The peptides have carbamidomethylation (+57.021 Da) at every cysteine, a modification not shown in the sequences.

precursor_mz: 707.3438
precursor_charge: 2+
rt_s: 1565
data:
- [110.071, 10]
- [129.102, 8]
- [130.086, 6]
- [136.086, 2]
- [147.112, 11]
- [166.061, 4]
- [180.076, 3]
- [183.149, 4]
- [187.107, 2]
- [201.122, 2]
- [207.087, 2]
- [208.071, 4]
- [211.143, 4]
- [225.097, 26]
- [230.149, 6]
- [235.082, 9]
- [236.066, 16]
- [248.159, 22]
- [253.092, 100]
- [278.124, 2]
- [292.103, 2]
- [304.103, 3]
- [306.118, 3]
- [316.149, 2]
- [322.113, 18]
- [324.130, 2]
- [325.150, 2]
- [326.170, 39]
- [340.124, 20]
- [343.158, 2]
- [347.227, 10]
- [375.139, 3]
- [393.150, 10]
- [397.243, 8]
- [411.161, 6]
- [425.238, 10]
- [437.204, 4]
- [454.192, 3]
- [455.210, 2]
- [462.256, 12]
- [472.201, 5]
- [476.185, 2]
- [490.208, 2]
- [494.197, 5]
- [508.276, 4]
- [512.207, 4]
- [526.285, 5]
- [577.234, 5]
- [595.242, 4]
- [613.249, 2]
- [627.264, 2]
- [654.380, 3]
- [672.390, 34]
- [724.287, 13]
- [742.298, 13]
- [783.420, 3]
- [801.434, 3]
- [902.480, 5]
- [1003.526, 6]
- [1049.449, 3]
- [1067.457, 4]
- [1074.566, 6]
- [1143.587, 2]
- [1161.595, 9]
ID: DHSATTEPLDVTK
Reliability: 99%
PTMs: none
Formula: C59H96N16O24
Precursor mass error: -3.7 ppm
Explained intensity: 84%
Neutral mass: 1412.673 Da
Residues the ladder does not order: D1-H2, P8-L9
Fragment assignments:
110.071,H immonium
129.102,y1-18
130.086,y1-17
147.112,y1
183.149,internal PL-28
201.122,internal VT
211.143,internal PL
225.097,a2
230.149,y2-18
235.082,b2-18
248.159,y2
253.092,b2
316.149,internal DVT
322.113,b3-18
326.170,internal PLD
340.124,b3
347.227,y3
393.150,b4-18
411.161,b4
425.238,internal PLDV
455.210,internal EPLD
462.256,y4
494.197,b5-18
512.207,b5
526.285,internal PLDVT
595.242,b6-18
654.380,y6-18
672.390,y6
724.287,b7-18
742.298,b7
783.420,y7-18
801.434,y7
902.480,y8
1003.526,y9
1049.449,b10-18
1067.457,b10
1074.566,y10
1143.587,y11-18
1161.595,y11

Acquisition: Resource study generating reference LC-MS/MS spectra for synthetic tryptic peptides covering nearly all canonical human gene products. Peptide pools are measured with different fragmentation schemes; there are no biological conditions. Recorded for this sample: run type: standard. For these spectra the fragmentation method was HCD. No biological sample was used; the peptides were synthesised.